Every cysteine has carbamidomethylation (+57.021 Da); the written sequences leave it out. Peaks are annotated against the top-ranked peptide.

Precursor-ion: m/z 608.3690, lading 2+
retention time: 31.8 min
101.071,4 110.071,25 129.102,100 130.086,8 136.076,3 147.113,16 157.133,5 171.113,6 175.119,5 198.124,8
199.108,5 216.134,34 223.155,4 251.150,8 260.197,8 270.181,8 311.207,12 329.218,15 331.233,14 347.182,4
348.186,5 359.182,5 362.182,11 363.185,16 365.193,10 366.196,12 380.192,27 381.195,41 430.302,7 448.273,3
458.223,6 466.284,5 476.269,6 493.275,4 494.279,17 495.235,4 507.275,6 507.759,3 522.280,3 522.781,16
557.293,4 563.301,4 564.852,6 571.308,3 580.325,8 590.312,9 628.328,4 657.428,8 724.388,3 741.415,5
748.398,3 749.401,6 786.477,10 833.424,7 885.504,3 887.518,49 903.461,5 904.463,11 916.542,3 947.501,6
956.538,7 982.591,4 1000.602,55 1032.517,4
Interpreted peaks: 147.113 y1+; 260.197 y2+; 331.233 y3+; 430.302 y4+; 657.428 y6+; 786.477 y7+; 887.518 y8+; 1000.602 y9+; 564.852 y10++; 216.134 b2+; 329.218 b3+; 885.504 b8+; 956.538 b9+; 129.102 y1-H2O+; 130.086 y1-NH3+; 982.591 y9-H2O+; 198.124 b2-H2O+; 199.108 b2-NH3+; 311.207 b3-H2O+; 458.223 internal LTEN
Sequences that fit:
* SKLTENLVALK, 0.99
Modified residues: none
Monoisotopic mass: 1214.7234 Da
Precursor error: +0.0 ppm
Measured neutral mass: 1214.723 Da
Order taken from the database: N6-L7

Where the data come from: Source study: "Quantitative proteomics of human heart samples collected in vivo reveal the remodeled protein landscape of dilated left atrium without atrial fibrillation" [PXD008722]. In terms of species, the sample is from Homo sapiens. Sample conditions: material: right atrium biopsy; clinical group: mitral valve regurgitation; fraction: 10. The digest was prepared with trypsin. Instrument: Q Exactive; fragmentation: HCD.